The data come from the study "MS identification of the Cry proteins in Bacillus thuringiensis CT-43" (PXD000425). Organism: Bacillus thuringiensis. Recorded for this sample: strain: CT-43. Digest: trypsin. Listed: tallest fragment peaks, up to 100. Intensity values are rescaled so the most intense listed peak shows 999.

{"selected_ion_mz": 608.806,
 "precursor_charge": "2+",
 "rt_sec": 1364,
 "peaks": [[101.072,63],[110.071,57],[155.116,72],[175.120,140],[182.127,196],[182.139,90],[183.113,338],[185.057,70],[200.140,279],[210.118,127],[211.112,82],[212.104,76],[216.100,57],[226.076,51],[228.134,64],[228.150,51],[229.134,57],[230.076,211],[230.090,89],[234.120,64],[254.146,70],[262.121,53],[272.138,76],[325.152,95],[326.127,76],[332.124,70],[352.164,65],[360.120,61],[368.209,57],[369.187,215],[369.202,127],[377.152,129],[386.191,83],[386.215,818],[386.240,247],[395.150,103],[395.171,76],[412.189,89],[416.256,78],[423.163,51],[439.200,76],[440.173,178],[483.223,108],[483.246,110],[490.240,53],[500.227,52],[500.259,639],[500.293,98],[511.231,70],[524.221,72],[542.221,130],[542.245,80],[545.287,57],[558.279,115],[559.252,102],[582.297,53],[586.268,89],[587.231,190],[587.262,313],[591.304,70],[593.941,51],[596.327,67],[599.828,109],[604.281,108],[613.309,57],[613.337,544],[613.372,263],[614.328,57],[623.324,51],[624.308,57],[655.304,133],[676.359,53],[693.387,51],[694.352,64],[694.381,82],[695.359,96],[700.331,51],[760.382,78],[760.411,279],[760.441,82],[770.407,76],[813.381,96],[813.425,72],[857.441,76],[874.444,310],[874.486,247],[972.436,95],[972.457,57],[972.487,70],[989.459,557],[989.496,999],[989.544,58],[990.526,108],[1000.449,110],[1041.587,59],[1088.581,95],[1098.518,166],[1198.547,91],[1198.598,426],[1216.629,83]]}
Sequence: QVDNFLNPNR
Confidence in the match: 99%
Chemical formula: C52H81N17O17
Calculated mass: 1215.5996 Da
Intensity explained: 40%
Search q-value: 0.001
Measured neutral mass: 1215.597 Da
Order not shown by the fragments: Q1-V2, P8-N9
Ion assignments: 101.072 a1; 175.120 y1; 200.140 a2; 211.112 b2-17; 228.134 b2; 272.138 y2-17; 325.152 b3-18; 369.187 y3-17; 386.215 y3; 439.200 b4-18; 440.173 b4-17; 483.223 y4-17; 500.259 y4; 586.268 b5-18; 604.281 b5; 613.337 y5; 700.331 b6-17; 760.411 y6; 813.381 b7-18; 857.441 y7-17; 874.444 y7; 972.457 y8-17; 989.496 y8